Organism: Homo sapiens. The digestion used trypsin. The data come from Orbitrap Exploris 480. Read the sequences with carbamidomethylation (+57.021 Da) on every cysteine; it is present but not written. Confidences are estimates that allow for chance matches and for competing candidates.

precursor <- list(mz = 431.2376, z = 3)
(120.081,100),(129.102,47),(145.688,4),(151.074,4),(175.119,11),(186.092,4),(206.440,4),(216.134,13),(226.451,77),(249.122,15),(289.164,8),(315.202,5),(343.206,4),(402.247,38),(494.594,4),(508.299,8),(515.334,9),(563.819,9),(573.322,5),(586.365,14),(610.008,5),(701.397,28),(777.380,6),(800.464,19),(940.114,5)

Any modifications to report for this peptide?
None to report.

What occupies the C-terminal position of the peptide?
Arginine, symbol R.

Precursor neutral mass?
1290.691 Da, the result of (m/z minus 1.00728) times 3.

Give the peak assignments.
120.081	imm F
402.247	y3
701.397	y6
800.464	y7
249.122	a2
586.365	y5
216.134	int(SK)
175.119	y1
515.334	y4
563.819	y10-H2O²⁺
508.299	y9²⁺
289.164	y2
777.380	b7
315.202	int(SKV)

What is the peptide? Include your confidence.
1. FESKVDAILNR, 99%

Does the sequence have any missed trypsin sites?
The chain stayed uncut after K4, which makes 1.

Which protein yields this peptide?
Collagen alpha-3(VI) chain (COL6A3, P12111), residues 1858 to 1868.